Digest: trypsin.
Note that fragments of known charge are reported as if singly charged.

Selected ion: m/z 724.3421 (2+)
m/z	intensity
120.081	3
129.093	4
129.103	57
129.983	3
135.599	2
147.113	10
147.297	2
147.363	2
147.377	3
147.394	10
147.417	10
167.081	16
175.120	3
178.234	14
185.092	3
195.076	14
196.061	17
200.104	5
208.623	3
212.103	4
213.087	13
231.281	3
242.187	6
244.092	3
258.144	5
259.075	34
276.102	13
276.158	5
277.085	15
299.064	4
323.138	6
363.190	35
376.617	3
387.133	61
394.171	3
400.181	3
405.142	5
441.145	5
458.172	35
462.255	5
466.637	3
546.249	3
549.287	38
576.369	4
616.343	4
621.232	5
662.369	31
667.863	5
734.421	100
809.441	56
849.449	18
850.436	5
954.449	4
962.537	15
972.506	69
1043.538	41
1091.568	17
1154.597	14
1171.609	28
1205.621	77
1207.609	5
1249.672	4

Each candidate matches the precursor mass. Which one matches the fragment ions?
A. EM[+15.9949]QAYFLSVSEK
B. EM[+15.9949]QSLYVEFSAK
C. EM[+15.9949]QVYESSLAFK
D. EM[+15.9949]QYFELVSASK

A

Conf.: firm
Ion assignments:
972.506  y8
387.133  b3-H2O
129.103  y1-H2O
809.441  y7
1043.538  y9
549.287  y5
458.172  b4-H2O
363.190  y3
259.075  b2-H2O
662.369  y6
1171.609  y10
277.085  b2
276.102  int(M[+15.9949]Q)
213.087  b2-CH4SO
147.113  y1
462.255  y4
621.232  b5-H2O
405.142  b3
276.158  y2
200.104  int(QA)
258.144  y2-H2O
120.081  immonium F